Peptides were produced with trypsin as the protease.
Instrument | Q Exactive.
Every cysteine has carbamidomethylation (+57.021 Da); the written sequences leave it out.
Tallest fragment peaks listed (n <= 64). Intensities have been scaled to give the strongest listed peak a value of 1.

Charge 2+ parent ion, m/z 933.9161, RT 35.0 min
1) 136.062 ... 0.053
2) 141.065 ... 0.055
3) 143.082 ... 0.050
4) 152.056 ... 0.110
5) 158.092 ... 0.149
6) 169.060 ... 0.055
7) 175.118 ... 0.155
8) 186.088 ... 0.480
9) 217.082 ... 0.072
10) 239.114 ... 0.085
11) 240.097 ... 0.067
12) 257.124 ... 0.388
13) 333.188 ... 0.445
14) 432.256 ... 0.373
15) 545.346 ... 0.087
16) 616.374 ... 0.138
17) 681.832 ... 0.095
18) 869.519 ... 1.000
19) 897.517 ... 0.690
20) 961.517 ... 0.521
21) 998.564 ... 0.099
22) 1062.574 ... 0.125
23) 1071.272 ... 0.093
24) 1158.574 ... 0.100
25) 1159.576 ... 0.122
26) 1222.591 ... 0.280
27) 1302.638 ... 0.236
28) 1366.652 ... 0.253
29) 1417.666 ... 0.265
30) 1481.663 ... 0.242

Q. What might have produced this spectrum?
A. NAAEDGSCTPTM[+15.9949]AIVSAR (very high)

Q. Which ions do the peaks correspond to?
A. 897.517: y9-CH4SO | 961.517: y9 | 186.088: b2 | 333.188: y3 | 257.124: b3 | 432.256: y4 | 1222.591: y11 | 1417.666: y14-CH4SO | 1366.652: y13 | 1481.663: y14 | 1302.638: y13-CH4SO | 175.118: y1 | 158.092: a2 | 616.374: y6 | 1062.574: y10 | 998.564: y10-CH4SO | 545.346: y5 | 239.114: b3-H2O | 240.097: b3-NH3 | 169.060: b2-NH3 | 143.082: internal AA

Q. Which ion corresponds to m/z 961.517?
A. Identity of m/z 961.517: y9 - the last 9 residues (PTMAIVSAR), charge 1+.